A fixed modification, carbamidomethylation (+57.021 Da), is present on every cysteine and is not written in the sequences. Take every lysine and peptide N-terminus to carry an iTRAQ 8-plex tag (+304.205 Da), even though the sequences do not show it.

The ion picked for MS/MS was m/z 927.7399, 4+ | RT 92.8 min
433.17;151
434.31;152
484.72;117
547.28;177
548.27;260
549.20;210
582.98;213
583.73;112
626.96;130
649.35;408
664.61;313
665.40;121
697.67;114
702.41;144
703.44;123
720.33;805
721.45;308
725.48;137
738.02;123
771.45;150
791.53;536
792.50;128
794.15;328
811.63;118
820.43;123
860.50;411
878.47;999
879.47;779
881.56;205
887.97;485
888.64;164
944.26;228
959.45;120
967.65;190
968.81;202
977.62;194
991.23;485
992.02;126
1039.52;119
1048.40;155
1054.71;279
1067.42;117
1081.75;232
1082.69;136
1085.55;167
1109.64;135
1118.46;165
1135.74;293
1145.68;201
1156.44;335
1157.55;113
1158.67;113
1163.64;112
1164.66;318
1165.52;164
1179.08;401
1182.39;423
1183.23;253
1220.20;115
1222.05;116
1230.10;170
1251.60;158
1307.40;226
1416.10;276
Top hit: ELPNPLLTYQLYEKFSDAVSAATDEER
Assignment confidence: confident, 99%
Next best: none
Chemical formula: C152[13C]14H259N39[15N]2O54 | Error: +3.1 ppm | Backbone bonds with an ion: 17 of 26
Explained peaks:
| m/z | ion |
|---|---|
| 433.17 | y3+ |
| 548.27 | y4+ |
| 649.35 | y5+ |
| 720.33 | y6+ |
| 791.53 | y7+ |
| 878.47 | y8+ |
| 977.62 | y9+ |
| 1048.40 | y10+ |
| 1163.64 | y11+ |
| 1118.46 | y17++ |
| 1182.39 | y18++ |
| 434.31 | b1+ |
| 547.28 | b2+ |
| 1081.75 | b7+ |
| 794.15 | b11++ |
| 1156.44 | b14++ |
| 1230.10 | b15++ |
| 1416.10 | b19++ |
| 1164.66 | b8-H2O+ |
| 721.45 | y6+ 13C |
| 792.50 | y7+ 13C |
| 1082.69 | b7+ 13C |
| 1165.52 | b8-H2O+ 13C |

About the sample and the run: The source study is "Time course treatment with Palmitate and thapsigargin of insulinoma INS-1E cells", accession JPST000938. The sample originates from Rattus rattus. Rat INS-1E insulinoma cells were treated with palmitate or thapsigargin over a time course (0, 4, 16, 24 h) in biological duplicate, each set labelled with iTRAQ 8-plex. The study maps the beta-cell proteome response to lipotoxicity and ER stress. Experimental condition: material: INS-1E insulinoma cells; strain: INS-1E. The protease used was trypsin. MS instrument: LTQ Orbitrap Velos | fragmentation: CID. Expect fragment mass errors of up to 0.5 m/z.